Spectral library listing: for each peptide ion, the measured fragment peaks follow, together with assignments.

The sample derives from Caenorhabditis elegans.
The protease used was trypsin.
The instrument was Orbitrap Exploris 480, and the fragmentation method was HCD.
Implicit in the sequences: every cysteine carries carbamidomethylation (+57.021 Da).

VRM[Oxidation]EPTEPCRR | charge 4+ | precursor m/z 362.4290
(120.080; 10) b2-NH3^2
(129.102; 21)
(130.050; 7)
(130.086; 6)
(175.118; 22) y1
(181.096; 10)
(202.109; 18) b3^2
(211.629; 11)
(220.634; 6)
(231.095; 6) int TE
(234.631; 6)
(239.149; 28) b2-NH3
(252.632; 17)
(256.176; 32) b2
(275.157; 7)
(286.142; 14) y4-NH3^2
(286.648; 7)
(294.654; 85) y4^2
(305.819; 7) y7^3
(312.177; 6)
(337.422; 15)
(337.675; 6)
(341.927; 14)
(342.176; 19)
(348.212; 20)
(350.170; 11) y5-H2O^2
(352.694; 10)
(358.175; 5)
(359.175; 19) y5^2
(400.693; 7) y6-H2O^2
(403.213; 19) b3
(405.193; 9)
(408.199; 6)
(409.699; 58) y6^2
(414.690; 18)
(416.531; 7)
(416.719; 7)
(417.214; 5)
(422.542; 24)
(428.548; 18)
(432.200; 9)
(433.188; 7) int RM[Oxidation]E
(437.872; 9)
(440.265; 7)
(443.873; 19)
(449.220; 16) y7-H2O^2
(449.880; 13) y10^3
(450.212; 23)
(450.937; 12)
(458.225; 100) y7^2
(468.256; 17) b4-CH4SO
(468.767; 7)
(483.273; 6)
(483.778; 9)
(491.283; 5)
(491.785; 12)
(492.287; 61)
(504.736; 8)
(513.738; 16) y8-H2O^2
(532.256; 23) b4
(571.275; 18) y4-NH3
(573.283; 9)
(588.295; 7) y4
(759.366; 7)
Estimated probability: 0.99